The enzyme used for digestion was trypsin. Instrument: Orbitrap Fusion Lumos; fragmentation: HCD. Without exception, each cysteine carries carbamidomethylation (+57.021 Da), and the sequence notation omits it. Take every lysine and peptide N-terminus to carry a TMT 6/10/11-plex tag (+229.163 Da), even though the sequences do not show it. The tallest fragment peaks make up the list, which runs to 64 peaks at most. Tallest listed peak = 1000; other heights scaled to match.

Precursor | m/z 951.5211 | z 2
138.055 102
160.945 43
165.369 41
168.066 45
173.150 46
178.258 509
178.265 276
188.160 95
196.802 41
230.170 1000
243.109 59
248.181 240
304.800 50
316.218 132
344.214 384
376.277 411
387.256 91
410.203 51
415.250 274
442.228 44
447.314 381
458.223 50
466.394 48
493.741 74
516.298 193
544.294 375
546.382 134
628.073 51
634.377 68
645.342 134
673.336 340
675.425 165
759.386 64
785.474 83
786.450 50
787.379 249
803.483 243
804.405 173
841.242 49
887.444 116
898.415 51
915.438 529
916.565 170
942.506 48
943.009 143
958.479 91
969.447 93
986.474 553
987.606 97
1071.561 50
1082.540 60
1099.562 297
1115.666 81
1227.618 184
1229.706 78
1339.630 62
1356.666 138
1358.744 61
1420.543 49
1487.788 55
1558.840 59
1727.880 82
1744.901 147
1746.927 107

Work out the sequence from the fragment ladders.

With m/z 951.5211 and charge 2+, the precursor has a neutral mass of 1901.028 Da.

y ions: C-terminus first, starting mass water plus a proton (19.018):
y1 376.277: +357.259 = K(+229.16)
y2 447.314: +71.037 = A
y3 546.382: +99.068 = V
y4 675.425: +129.043 = E
y5 803.483: +128.058 = Q
y6 916.565: +113.082 = L/I
y7 987.606: +71.041 = A
y8 1115.666: +128.060 = Q
y9 1229.706: +114.040 = N
y10 1358.744: +129.038 = E
y11 1487.788: +129.044 = E
y12 1558.840: +71.052 = A
Spacing between the final y ion and MH+: 343.19 = N with the terminal +229.16

From the N-terminus, the b series, with one proton (1.007) as its origin:
b1 344.214: +343.207 = N with the terminal +229.16
b2 415.250: +71.036 = A
b3 544.294: +129.044 = E
b4 673.336: +129.042 = E
b5 787.379: +114.043 = N
b6 915.438: +128.059 = Q
b7 986.474: +71.036 = A
b8 1099.562: +113.088 = L/I
b9 1227.618: +128.056 = Q
b10 1356.666: +129.048 = E
End of the b ladder to MH+ - H2O: 527.36 = a gap, left open

We match the spectrum to NAEENQAIQEVAK, calculated mass 1901.026 Da. Telling L from I takes more than these masses.

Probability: 0.99
Peak annotations:
- 230.170: tag ion
- 986.474: b7
- 915.438: b6
- 376.277: y1
- 344.214: b1
- 447.314: y2
- 544.294: b3
- 673.336: b4
- 1099.562: b8
- 415.250: b2
- 787.379: b5
- 803.483: y5
- 516.298: a3
- 1227.618: b9
- 916.565: y6
- 675.425: y4
- 943.009: p-NH3(2+)
- 1356.666: b10
- 546.382: y3
- 645.342: a4
- 316.218: a1
- 887.444: a6
- 987.606: y7
- 969.447: b7-NH3
- 958.479: a7
- 387.256: a2
- 785.474: y5-H2O
- 1115.666: y8
- 1229.706: y9
- 759.386: a5
- 1339.630: b10-NH3
- 1358.744: y10
- 1082.540: b8-NH3
- 243.109: int NQ
- 1558.840: y12
- 1487.788: y11
- 898.415: b6-NH3
- 1071.561: a8
- 786.450: y5-NH3
- 442.228: int AIQE